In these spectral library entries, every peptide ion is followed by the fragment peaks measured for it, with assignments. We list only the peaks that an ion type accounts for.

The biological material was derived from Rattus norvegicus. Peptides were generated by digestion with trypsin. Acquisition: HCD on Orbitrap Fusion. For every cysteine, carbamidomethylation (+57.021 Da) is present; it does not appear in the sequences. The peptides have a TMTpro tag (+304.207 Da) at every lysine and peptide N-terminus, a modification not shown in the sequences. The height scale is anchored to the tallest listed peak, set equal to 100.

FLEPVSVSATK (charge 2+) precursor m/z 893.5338
120.081 <10> [immonium F]
169.133 <8> [internal PV-CO]
197.129 <12> [internal PV]
266.150 <7> [internal PVS-H2O]
284.160 <4> [internal PVS]
305.214 <48> [cleaved tag]
424.287 <45> [a_1]
451.320 <57> [y_1]
452.283 <100> [b_1]
534.355 <4> [y_2-H2O]
537.372 <9> [a_2]
552.368 <33> [y_2]
565.367 <46> [b_2]
623.404 <20> [y_3]
666.414 <18> [a_3]
692.424 <4> [y_4-H2O]
694.409 <89> [b_3]
710.437 <38> [y_4]
791.460 <5> [b_4]
809.504 <7> [y_5]
862.535 <4> [a_5]
890.529 <9> [b_5]
896.535 <12> [y_6]
897.540 <13> [y_6 M+1]
959.548 <5> [b_6-H2O]
977.562 <5> [b_6]
1092.659 <13> [y_8]
How sure: 0.99

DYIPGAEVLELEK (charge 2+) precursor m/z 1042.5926
136.076 <3> [immonium Y]
155.081 <5> [internal PG]
226.118 <5> [internal PGA]
300.155 <3> [internal AEV]
305.214 <11> [cleaved tag]
355.161 <14> [internal PGAE]
420.241 <100> [b_1]
451.320 <30> [y_1]
454.229 <12> [internal PGAEV]
555.309 <32> [a_2]
562.351 <4> [y_2-H2O]
567.313 <4> [internal PGAEVL]
580.363 <13> [y_2]
583.304 <93> [b_2]
668.394 <31> [a_3]
693.447 <22> [y_3]
696.388 <58> [b_3]
804.475 <3> [y_4-H2O]
822.488 <13> [y_4]
850.461 <4> [b_5]
935.571 <6> [y_5]
1034.639 <3> [y_6]
1050.542 <4> [b_7]
1388.794 <13> [y_10]
How sure: 0.99

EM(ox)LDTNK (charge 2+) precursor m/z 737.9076
305.214 <52> [cleaved tag]
406.262 <39> [a_1]
434.257 <91> [b_1]
451.320 <63> [y_1]
517.294 <35> [b_2-CH4SO]
565.363 <44> [y_2]
581.292 <11> [b_2]
630.379 <19> [b_3-CH4SO]
648.397 <6> [y_3-H2O]
649.383 <6> [y_3-NH3]
666.411 <100> [y_3]
705.907 <86> [precursor-CH4SO++]
745.405 <93> [b_4-CH4SO]
781.437 <26> [y_4]
809.402 <11> [b_4]
846.454 <14> [b_5-CH4SO]
894.521 <12> [y_5]
960.492 <19> [b_6-CH4SO]
977.560 <29> [y_6-CH4SO]
1041.562 <5> [y_6]
How sure: 0.99